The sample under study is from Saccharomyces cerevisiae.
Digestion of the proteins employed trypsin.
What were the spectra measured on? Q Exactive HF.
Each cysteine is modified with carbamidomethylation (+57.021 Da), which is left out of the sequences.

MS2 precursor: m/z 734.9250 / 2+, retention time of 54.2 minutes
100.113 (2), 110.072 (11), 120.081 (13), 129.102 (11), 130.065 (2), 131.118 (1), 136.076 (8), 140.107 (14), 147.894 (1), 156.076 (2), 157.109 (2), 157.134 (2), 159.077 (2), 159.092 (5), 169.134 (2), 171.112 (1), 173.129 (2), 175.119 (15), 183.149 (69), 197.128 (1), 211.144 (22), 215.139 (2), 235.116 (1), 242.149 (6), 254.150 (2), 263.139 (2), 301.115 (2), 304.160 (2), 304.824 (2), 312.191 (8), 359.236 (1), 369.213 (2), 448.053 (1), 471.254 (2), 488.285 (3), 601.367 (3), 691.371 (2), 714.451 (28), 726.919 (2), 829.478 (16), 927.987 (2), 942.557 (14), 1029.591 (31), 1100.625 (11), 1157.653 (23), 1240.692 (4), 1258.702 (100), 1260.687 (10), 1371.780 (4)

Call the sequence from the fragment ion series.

At charge 2+, a precursor m/z of 734.9250 gives a neutral mass of 1467.835 Da.

y ions: C-terminus first, starting mass water plus a proton (19.018):
y1 175.119: +156.101 = R
y2 304.160: +129.041 = E
y ion 488.285: +184.125 = possibly A + L/I
y ion 601.367: +113.082 = L/I
y ion 714.451: +113.084 = L/I
y ion 829.478: +115.027 = D
y ion 942.557: +113.079 = L/I
y ion 1029.591: +87.034 = S
y ion 1100.625: +71.034 = A
y ion 1157.653: +57.028 = G
y ion 1258.702: +101.049 = T
y ion 1371.780: +113.078 = L/I
From the end of the y ladder to the whole peptide (MH+): 97.06 = P

b ladder (N-terminus first), start = proton (1.007):
b2 211.144: +210.137 = possibly L/I + P
b3 312.191: +101.047 = T
b4 369.213: +57.022 = G

The steps fix PLTGASLDLL[184.125]ER, where a mass stands for residues that they leave open. L is written for L/I.

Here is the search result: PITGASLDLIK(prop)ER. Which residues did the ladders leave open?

K(prop) accounts for the 184.125 gap (calc. 184.121).
Total: 1467.830 Da calculated, 1467.835 Da from the precursor.

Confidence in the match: 0.90
Annotated peaks: y1 at 175.119, y2 at 304.160, y3 at 488.285, y4 at 601.367, y5 at 714.451, y6 at 829.478, y7 at 942.557, y8 at 1029.591, y9 at 1100.625, y10 at 1157.653, y11 at 1258.702, y12 at 1371.780, b2 at 211.144, b3 at 312.191, b4 at 369.213, y1-H2O at 157.109, y3-NH3 at 471.254, y11-H2O at 1240.692, a2 at 183.149, internal TG at 159.077, internal IT-H2O at 197.128, internal IT at 215.139